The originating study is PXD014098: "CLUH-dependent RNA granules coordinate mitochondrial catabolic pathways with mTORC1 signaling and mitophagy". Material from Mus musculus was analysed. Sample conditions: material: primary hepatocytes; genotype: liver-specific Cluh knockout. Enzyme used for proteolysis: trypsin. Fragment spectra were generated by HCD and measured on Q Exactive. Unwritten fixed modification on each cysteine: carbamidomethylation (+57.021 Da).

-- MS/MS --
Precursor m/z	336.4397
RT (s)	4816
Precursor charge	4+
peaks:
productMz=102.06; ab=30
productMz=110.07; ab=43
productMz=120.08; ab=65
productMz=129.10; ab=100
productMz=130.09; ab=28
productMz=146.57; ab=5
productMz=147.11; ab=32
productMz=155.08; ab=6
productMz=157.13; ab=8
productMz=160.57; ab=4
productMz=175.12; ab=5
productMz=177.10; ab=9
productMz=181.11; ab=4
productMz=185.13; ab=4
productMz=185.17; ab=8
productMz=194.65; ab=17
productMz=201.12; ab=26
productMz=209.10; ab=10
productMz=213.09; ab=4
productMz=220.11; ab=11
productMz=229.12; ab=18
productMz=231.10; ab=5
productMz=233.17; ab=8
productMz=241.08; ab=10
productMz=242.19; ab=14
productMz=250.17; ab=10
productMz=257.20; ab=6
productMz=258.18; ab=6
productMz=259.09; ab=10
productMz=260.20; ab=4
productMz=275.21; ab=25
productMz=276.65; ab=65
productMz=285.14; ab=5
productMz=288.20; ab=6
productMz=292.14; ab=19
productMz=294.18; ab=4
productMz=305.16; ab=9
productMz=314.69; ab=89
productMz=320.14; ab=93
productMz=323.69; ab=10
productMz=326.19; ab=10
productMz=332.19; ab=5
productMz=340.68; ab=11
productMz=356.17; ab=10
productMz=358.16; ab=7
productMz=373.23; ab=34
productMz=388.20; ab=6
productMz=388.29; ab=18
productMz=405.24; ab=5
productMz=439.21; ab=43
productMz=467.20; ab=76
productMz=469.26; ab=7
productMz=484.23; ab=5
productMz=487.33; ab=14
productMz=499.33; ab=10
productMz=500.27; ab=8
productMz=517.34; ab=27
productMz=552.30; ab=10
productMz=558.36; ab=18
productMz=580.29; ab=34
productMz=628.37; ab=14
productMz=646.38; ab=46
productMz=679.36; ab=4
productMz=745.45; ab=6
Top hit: EAHFLVEELKK - very high
Modified residues: none
Theoretical neutral mass: 1341.7293 Da
Precursor error: +0.3 ppm
Protein: Cytochrome P450 2E1 (Cyp2e1, Q05421)
Observed mass: 1341.730 Da
Residues whose order the peaks leave open: A2-L5
Matched peaks: a1 102.06, H immonium 110.07, F immonium 120.08, y1-H2O 129.10, y1-NH3 130.09, y1 147.11, b3-H2O²⁺ 160.57, internal-AH-CO 181.11, y3²⁺ 194.65, internal-VE-CO 201.12, internal-AH 209.10, internal-VE 229.12, internal-EE-CO 231.10, internal-EE-H2O 241.08, internal-LK 242.19, y4-H2O²⁺ 250.17, y2-H2O 257.20, y2-NH3 258.18, internal-EE 259.09, y2 275.21, internal-HF 285.14, y5-H2O²⁺ 314.69, b3-H2O 320.14, y5²⁺ 323.69, precursor-NH3⁴⁺ 332.19, internal-AHF 356.17, internal-VEE 358.16, y6²⁺ 373.23, y3 388.29, y10³⁺ 405.24, b4-H2O 467.20, y4-H2O 499.33, internal-EELK 500.27, y4 517.34, b5-H2O 580.29, y5-H2O 628.37, y5 646.38, b6-H2O 679.36, y6 745.45